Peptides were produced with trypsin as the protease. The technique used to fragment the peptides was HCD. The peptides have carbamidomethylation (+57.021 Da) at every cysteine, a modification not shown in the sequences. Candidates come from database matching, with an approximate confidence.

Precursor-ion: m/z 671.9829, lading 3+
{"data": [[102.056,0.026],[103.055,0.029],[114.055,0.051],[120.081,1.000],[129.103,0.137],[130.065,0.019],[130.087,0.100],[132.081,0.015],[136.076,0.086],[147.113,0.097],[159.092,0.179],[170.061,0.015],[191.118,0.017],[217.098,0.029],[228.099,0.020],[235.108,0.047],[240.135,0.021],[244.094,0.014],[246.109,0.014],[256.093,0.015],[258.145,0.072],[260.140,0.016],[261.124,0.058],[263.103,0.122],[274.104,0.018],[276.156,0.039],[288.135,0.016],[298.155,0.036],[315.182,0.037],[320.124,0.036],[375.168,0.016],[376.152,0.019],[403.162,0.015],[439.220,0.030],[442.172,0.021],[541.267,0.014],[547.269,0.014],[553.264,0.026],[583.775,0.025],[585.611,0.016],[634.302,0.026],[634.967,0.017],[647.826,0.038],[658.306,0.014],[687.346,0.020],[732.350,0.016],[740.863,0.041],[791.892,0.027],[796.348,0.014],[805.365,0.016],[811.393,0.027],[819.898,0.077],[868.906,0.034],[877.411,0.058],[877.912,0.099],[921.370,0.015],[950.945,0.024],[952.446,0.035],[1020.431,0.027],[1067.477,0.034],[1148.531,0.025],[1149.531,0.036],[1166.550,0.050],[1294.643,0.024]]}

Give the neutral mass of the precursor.
Applying (m/z − 1.00728) × 3 yields 2012.927 Da.

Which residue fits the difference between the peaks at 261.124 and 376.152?
For a gap of 115.028, the match is aspartate (D), with residue mass 115.027.

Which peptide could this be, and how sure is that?
[Acetyl]-AFDGTWKVDRNENYEK
Conf.: 0.99

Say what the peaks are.
147.113 → y1 +K
276.156 → y2 +E
439.220 → y3 +Y
553.264 → y4 +N
796.348 → y6 +NE
952.446 → y7 +R
1067.477 → y8 +D
1166.550 → y9 +V
583.775 → y9²⁺
1294.643 → y10 +K
647.826 → y10²⁺
740.863 → y11²⁺ +W
819.898 → y13²⁺ +GT
877.411 → y14²⁺ +D
950.945 → y15²⁺ +F
634.302 → y15³⁺
114.055 → b1 +[Acetyl]-A
261.124 → b2 +F
376.152 → b3 +D
129.103 → y1-H2O
130.087 → y1-NH3
258.145 → y2-H2O
1148.531 → y9-H2O
1149.531 → y9-NH3
732.350 → y11-NH3²⁺
811.393 → y13-NH3²⁺
868.906 → y14-NH3²⁺
658.306 → b11-NH3²⁺
235.108 → internal FD-CO
244.094 → internal NE
256.093 → internal DGT-H2O
260.140 → internal TW-CO
263.103 → internal FD
274.104 → internal DGT
288.135 → internal TW
315.182 → internal WK
320.124 → internal FDG
102.056 → immonium E
120.081 → immonium F
136.076 → immonium Y
159.092 → immonium W
877.912 → y14²⁺ M+1